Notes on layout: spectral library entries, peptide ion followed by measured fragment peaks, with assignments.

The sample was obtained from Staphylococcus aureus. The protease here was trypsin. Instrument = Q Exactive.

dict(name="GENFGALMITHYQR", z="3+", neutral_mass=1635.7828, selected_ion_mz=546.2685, MZ=[120.081, 122.081, 124.039, 130.065, 141.065, 157.133, 159.076, 169.133, 175.118, 185.128, 187.071, 205.097, 217.096, 217.136, 226.082, 234.123, 239.113, 242.149, 245.131, 262.118, 276.134, 283.103, 289.117, 297.191, 301.113, 319.139, 328.129, 356.123, 361.223, 373.151, 373.189, 385.150, 389.218, 390.176, 402.176, 413.144, 420.186, 448.182, 458.239, 466.240, 486.234, 540.595, 564.288, 603.298, 617.273, 660.323, 671.313, 686.334, 704.345, 800.406, 817.430, 929.434, 931.442, 948.470, 1061.553, 1132.590, 1132.594, 1189.610, 1189.614, 1336.679, 1346.661, 1416.670, 1433.698, 1450.724], RelativeIntensity=[1776, 251, 655, 328, 2406, 270, 3784, 457, 878, 256, 3163, 743, 672, 1024, 343, 2540, 264, 1934, 891, 1316, 1148, 509, 241, 357, 1501, 968, 460, 326, 320, 815, 824, 581, 303, 580, 442, 591, 639, 426, 274, 2403, 262, 242, 556, 5037, 260, 253, 248, 247, 10000, 300, 8230, 384, 373, 8582, 3950, 1207, 410, 4522, 1490, 1563, 453, 878, 776, 731], assignment=["immonium F", "", "", "", "", "AL-CO internal", "a2", "", "y1", "AL internal", "b2", "FG internal", "", "LM-CO internal", "", "NF-CO internal", "TH internal", "GAL internal", "LM internal", "NF internal", "FGA internal", "b3-H2O", "", "", "b3", "NFG internal", "", "", "", "", "GALM internal", "", "FGAL internal", "NFGA internal", "THY internal", "", "a4", "b4", "", "y3", "", "p-NH3^3", "", "y4", "", "", "b7-H2O", "y5-H2O", "y5", "y6-NH3", "y6", "", "y7-NH3", "y7", "y8", "", "y9", "", "y10", "y11", "", "", "y12-NH3", "y12"])
Confidence in the match: confident, 99%

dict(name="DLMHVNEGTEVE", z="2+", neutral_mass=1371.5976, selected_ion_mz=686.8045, MZ=[120.081, 130.050, 136.075, 148.060, 175.118, 183.112, 193.097, 201.123, 211.108, 213.086, 229.117, 231.097, 233.164, 237.134, 244.092, 247.128, 247.140, 261.159, 269.107, 288.119, 345.223, 351.177, 420.189, 448.698, 468.699, 469.223, 480.218, 497.217, 502.297, 531.738, 568.289, 595.300, 596.285, 620.279, 694.351, 710.327, 724.339, 741.385, 749.319, 751.316, 759.397, 767.329, 811.375, 839.370, 880.366, 888.439, 896.392, 920.443, 951.434, 962.402, 969.447, 979.429, 989.490, 997.439, 1080.476, 1082.453, 1090.456, 1091.447, 1098.488, 1108.470, 1126.482, 1197.547, 1225.547, 1229.008], RelativeIntensity=[456, 1241, 988, 3743, 420, 698, 468, 1539, 309, 434, 1183, 563, 655, 261, 393, 4199, 409, 295, 331, 459, 319, 273, 657, 280, 280, 1052, 323, 5156, 298, 412, 848, 290, 4590, 362, 281, 2610, 353, 270, 631, 573, 1071, 872, 490, 3584, 476, 586, 2390, 361, 609, 409, 407, 6971, 600, 3313, 1050, 762, 414, 533, 1187, 7402, 10000, 269, 796, 276], assignment=["", "y1-H2O", "", "y1", "", "", "", "a2", "b2-H2O", "TE-H2O internal", "b2", "TE internal", "", "HV internal", "NE internal", "y2", "", "", "MH internal", "EGT internal", "", "HVN internal", "b7^2", "b8^2", "", "a4", "HVNE internal", "b4", "", "", "a5", "", "b5", "", "", "b6", "", "", "", "", "", "", "a7", "b7", "", "", "b8", "", "", "", "a9", "b9-H2O", "", "b9", "", "", "", "", "a10", "b10-H2O", "b10", "a11", "b11", ""])
Confidence in the match: confident, 99%

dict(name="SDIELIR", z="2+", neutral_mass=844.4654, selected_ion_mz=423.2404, MZ=[120.081, 122.081, 129.102, 130.086, 131.081, 136.075, 143.081, 143.117, 147.113, 156.077, 156.113, 157.060, 158.092, 161.092, 175.071, 175.118, 187.144, 189.086, 199.180, 201.123, 203.066, 215.139, 219.148, 228.134, 229.118, 239.114, 243.108, 243.133, 247.144, 270.144, 271.176, 273.144, 274.186, 277.639, 288.154, 288.202, 298.139, 316.150, 317.218, 319.170, 322.210, 356.218, 366.248, 384.260, 386.182, 401.286, 420.220, 445.190, 500.224, 502.298, 512.318, 530.328, 544.343, 571.297, 599.310, 607.392, 613.329, 631.340, 643.411, 657.427, 674.408, 712.399, 740.428, 758.436], RelativeIntensity=[649, 289, 276, 202, 374, 339, 218, 198, 244, 291, 187, 1494, 291, 215, 1093, 1768, 868, 149, 220, 638, 1440, 874, 569, 173, 365, 340, 353, 971, 167, 455, 717, 161, 535, 149, 187, 856, 200, 297, 174, 217, 248, 285, 142, 253, 271, 4771, 311, 174, 492, 198, 1152, 10000, 475, 192, 403, 146, 297, 711, 7168, 834, 272, 161, 218, 1384], assignment=["", "", "", "", "", "", "", "", "", "", "", "", "y1-NH3", "", "a2", "y1", "", "", "", "DI-CO internal", "b2", "IE-CO internal", "", "", "DI internal", "", "", "IE internal", "", "", "y2-NH3", "", "", "", "a3", "y2", "b3-H2O", "b3", "", "", "y5^2", "IEL internal", "", "y3-NH3", "", "y3", "", "b4", "", "", "y4-H2O", "y4", "", "", "", "", "", "", "y5", "", "", "", "y6-H2O", "y6"])
Confidence in the match: confident, 99%

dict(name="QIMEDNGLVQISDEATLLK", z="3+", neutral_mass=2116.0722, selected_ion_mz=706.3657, MZ=[120.080, 122.081, 129.066, 147.112, 201.123, 214.154, 228.134, 233.164, 242.149, 260.196, 261.090, 261.159, 285.155, 356.162, 373.190, 373.280, 385.661, 393.249, 394.665, 408.227, 451.208, 474.328, 486.183, 500.740, 528.230, 545.363, 547.179, 599.267, 617.275, 650.319, 660.264, 674.405, 712.350, 730.358, 748.364, 753.286, 770.314, 771.296, 788.323, 789.434, 803.459, 856.386, 858.453, 873.416, 876.465, 878.442, 883.400, 901.408, 904.510, 977.501, 983.460, 989.548, 1099.595, 1100.583, 1110.531, 1117.607, 1128.529, 1150.641, 1164.578, 1181.635, 1216.680, 1290.704, 1411.756, 1556.331], RelativeIntensity=[741, 337, 453, 751, 371, 1022, 1537, 750, 865, 680, 334, 726, 424, 317, 386, 839, 330, 819, 641, 461, 321, 1020, 565, 388, 439, 1311, 472, 1393, 889, 386, 408, 1682, 770, 479, 380, 507, 1578, 3892, 3022, 2198, 416, 593, 399, 497, 10000, 411, 1648, 2959, 1194, 445, 645, 4480, 2035, 2396, 609, 3298, 570, 478, 380, 309, 1009, 667, 308, 346], assignment=["", "", "", "y1", "IS internal", "a2", "VQ internal", "", "b2", "y2", "ME internal", "", "NGL internal", "b3-NH3", "b3", "y3", "", "", "", "", "", "y4", "", "", "", "y5", "", "", "", "", "", "y6", "", "", "", "", "b7-H2O", "b7-NH3", "b7", "y7", "", "", "y8-H2O", "a8", "y8", "", "b8-H2O", "b8", "", "", "", "y9", "y10-H2O", "y10-NH3", "b10-H2O", "y10", "b10", "", "", "", "y11", "", "", ""])
Confidence in the match: confident, 99%